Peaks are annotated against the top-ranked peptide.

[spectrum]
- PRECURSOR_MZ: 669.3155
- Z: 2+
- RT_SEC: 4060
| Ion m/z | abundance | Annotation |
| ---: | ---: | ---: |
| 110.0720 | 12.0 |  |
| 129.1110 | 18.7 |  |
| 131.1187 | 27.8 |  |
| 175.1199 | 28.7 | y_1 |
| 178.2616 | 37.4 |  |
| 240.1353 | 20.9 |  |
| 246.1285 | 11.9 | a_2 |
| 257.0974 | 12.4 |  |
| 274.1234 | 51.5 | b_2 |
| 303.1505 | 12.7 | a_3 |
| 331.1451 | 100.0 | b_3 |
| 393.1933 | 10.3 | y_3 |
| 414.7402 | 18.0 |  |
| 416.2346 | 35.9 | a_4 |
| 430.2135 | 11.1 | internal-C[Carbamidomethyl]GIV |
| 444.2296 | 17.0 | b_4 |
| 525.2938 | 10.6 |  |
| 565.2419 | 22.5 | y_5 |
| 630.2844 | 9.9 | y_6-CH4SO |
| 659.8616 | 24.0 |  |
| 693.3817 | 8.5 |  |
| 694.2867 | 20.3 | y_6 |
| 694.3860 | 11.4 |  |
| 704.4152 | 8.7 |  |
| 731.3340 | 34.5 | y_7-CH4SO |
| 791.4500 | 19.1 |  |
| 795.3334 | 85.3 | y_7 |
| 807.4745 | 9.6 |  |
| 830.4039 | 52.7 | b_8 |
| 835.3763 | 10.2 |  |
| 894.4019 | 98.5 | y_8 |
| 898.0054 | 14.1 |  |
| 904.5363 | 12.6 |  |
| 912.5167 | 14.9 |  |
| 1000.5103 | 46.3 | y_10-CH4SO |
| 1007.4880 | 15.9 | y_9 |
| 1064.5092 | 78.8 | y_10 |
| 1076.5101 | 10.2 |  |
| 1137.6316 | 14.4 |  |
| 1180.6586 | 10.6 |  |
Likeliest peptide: LC[Carbamidomethyl]GIVTEGDM[Oxidation]AR [99%]
PTMs: carbamidomethylation on C2 and oxidation on M10; Bond coverage: 9 of 11; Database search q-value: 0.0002; Precursor neutral mass: 1336.616 Da; Order not shown by the fragments: L1-C2, M10-A11

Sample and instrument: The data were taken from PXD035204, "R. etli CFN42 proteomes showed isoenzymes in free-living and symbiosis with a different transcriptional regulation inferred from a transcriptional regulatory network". Organism: Rhizobium etli CFN 42. Cells lysed in urea/CHAPS, reduced, alkylated with IAA, ethanol-precipitated, lysines chemically acetylated, trypsin-digested, SDC removed; nano-LC-MS/MS on Orbitrap, MaxQuant label-free identification. Sample conditions: strain: CFN42; material: bacteroids from root nodules; setting: symbiosis with Phaseolus vulgaris; time: 18 days post-inoculation. Digestion: trypsin. Acquisition: HCD on LTQ.